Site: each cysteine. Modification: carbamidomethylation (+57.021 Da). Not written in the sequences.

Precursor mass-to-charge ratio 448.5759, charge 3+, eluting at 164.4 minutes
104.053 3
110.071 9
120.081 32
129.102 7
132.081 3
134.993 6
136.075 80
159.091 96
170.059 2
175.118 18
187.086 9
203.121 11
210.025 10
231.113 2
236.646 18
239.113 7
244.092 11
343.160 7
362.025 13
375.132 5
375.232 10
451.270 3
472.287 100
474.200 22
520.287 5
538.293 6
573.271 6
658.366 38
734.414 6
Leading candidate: VMDQVIWPTVR (99%)
Modified residues: none; Chemical formula: C61H98N16O16S; Calculated monoisotopic mass: 1342.7067 Da; Mass error: -0.6 ppm; Bond coverage: 7 of 10; From protein: Phosphoribosylamine--glycine ligase (purD, Q88DK2); Location: 246-256
Ion assignments: y1 = 175.118 | y3 = 375.232 | y4 = 472.287 | y4++ = 236.646 | y5 = 658.366 | b2 = 231.113 | b4 = 474.200 | b5 = 573.271 | a2 = 203.121 | internal DQ = 244.092 | internal DQV = 343.160 | internal MDQ = 375.132 | immonium M = 104.053 | immonium W = 159.091

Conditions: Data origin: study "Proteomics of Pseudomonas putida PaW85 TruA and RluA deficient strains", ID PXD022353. Species of origin: Pseudomonas putida KT2440. Proteins were proteolysed with trypsin. The measurements were made on LTQ Orbitrap XL.